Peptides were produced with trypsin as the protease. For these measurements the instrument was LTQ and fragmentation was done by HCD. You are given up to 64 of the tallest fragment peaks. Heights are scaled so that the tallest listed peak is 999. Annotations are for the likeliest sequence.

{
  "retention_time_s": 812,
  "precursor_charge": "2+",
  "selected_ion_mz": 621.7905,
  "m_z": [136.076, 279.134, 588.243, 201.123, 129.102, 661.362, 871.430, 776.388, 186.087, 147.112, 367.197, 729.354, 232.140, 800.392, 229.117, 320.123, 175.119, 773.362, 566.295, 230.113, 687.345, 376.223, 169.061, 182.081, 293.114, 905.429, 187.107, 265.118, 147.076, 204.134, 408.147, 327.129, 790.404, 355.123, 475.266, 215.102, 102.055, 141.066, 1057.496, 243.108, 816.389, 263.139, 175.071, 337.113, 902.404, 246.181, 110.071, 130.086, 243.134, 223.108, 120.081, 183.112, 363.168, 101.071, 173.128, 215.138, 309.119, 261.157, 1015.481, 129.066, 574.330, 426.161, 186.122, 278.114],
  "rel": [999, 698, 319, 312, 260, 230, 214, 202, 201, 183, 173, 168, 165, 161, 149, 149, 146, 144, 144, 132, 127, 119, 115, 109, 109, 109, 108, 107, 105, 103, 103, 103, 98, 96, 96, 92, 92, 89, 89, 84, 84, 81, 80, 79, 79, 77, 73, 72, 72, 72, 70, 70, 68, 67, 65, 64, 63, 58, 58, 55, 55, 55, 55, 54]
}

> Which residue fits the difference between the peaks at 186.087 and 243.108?
Subtraction gives 57.021, which matches the residue mass of glycine (G) (57.021).

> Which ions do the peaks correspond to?
y1 +K 147.112
y2 +G 204.134
y3 +Y 367.197
y5 +AQ 566.295
y6 +Y 729.354
y7 +A 800.392
y8 +A 871.430
y10 +GE 1057.496
b2 +AN 186.087
b3 +G 243.108
y1-18 129.102
y1-17 130.086
y2-18 186.122
y2-17 187.107
b2-17 169.061
b4-17 355.123
b5-17 426.161
internal YAQ 363.168
imm(Q) 101.071
imm(E) 102.055
imm(Y) 136.076

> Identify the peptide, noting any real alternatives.
ANGEAAYAQYGK [high, 99%]

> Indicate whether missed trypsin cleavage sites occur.
No.

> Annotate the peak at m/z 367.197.
Peak at m/z 367.197, assigned y3: the last 3 residues (YGK), charge 1+.

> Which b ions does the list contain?
b2 and b3.

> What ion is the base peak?
Ion: imm(Y). m/z: 136.076. Corresponds to the immonium ion of tyrosine.